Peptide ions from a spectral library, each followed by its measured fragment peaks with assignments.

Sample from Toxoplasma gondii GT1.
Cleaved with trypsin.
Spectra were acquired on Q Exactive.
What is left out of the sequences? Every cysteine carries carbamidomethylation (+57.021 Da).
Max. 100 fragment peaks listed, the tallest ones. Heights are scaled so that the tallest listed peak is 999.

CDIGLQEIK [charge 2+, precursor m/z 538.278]
76.376[26]
84.045[91] [imm E-H2O]
84.081[142] [imm K-NH3]
86.097[999] [imm L/I]
87.056[55]
88.040[31] [imm D]
101.071[71] [imm Q]
102.055[71] [imm E]
110.072[118]
120.081[160]
129.066[39]
129.102[294] [y1-H2O+]
130.086[123] [y1-NH3+]
133.043[239] [a1+]
136.063[33]
136.075[141]
139.050[43]
141.066[27]
143.118[69]
147.113[190] [y1+]
155.081[46]
157.060[68]
158.093[29]
159.092[61]
167.093[30]
169.134[30]
171.113[34]
173.128[280]
175.119[126]
183.113[34]
183.149[41]
185.056[214]
185.165[301]
197.129[103]
199.180[83]
200.140[27]
201.123[95]
209.918[155]
211.145[29]
213.032[33]
213.160[357]
215.139[62]
225.124[42]
227.103[29]
230.059[215]
242.150[32]
242.186[31] [y2-H2O+]
248.070[82] [a2+]
258.056[38] [b2-H2O+]
258.110[96]
259.038[62]
260.197[178] [y2+]
262.151[40]
276.031[31]
276.065[659] [b2+]
286.139[29] [internal DIG]
299.171[60] [internal GLQ]
304.266[29]
319.111[86]
322.186[75]
347.204[68]
361.153[75] [a3+]
362.205[43]
371.190[53] [internal LQE]
371.237[76]
376.185[208]
389.150[80] [b3+]
389.239[76] [y3+]
410.721[69]
428.214[181] [internal GLQE]
446.170[50] [b4+]
454.726[45]
475.261[29]
496.277[30]
499.288[38] [y4-H2O+]
500.273[87] [y4-NH3+]
510.268[194]
513.303[26]
517.299[86] [y4+]
520.261[38]
525.267[148]
529.262[79]
541.297[61]
609.338[35]
630.382[92] [y5+]
654.309[38]
666.356[70]
670.380[28] [y6-NH3+]
687.272[37]
687.403[552] [y6+]
723.379[125]
733.351[41]
751.363[490]
764.364[27]
799.330[33] [b7-NH3+]
800.489[234] [y7+]
820.430[103]
864.441[119]
915.510[96] [y8+]
920.451[42]
Confidence in the match: 99%